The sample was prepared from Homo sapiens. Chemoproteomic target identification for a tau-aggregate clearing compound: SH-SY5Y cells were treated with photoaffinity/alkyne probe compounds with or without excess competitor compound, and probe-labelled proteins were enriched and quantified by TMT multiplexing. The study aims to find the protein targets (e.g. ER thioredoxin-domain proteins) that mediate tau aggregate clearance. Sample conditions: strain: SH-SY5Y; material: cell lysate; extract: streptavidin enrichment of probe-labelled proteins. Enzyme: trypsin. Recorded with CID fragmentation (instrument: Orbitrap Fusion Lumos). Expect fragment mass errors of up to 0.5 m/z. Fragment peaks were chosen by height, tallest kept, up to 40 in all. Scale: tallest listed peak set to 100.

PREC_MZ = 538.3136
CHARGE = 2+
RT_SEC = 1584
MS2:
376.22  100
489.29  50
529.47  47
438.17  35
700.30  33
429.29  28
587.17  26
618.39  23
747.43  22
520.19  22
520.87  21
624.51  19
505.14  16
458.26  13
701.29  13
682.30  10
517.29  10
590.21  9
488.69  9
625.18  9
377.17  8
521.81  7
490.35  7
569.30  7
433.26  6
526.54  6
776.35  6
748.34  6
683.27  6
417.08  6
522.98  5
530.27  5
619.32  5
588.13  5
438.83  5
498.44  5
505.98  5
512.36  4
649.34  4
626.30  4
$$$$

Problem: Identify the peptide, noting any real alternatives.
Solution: VTQEEIK(tmt), very strong

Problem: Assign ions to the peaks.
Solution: 376.22 y1, 489.29 y2, 618.39 y3, 747.43 y4, 438.17 y5++, 488.69 y6++, 458.26 b4, 587.17 b5, 700.30 b6, 569.30 b5-H2O, 682.30 b6-H2O, 529.47 precursor-H2O++, 377.17 y1 13C, 490.35 y2 13C, 588.13 b5 13C, 619.32 y3 13C, 701.29 b6 13C, 748.34 y4 13C

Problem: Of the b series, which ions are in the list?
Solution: b4, b5 and b6.

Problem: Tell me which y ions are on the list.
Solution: y1, y2, y3, y4, y5 and y6.

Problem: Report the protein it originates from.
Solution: Histone deacetylase complex subunit SAP18 (SAP18, O00422), residues 7 to 13.

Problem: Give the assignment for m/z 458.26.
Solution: m/z 458.26 is labelled b4, which refers to the first 4 residues (VTQE), charge 1+.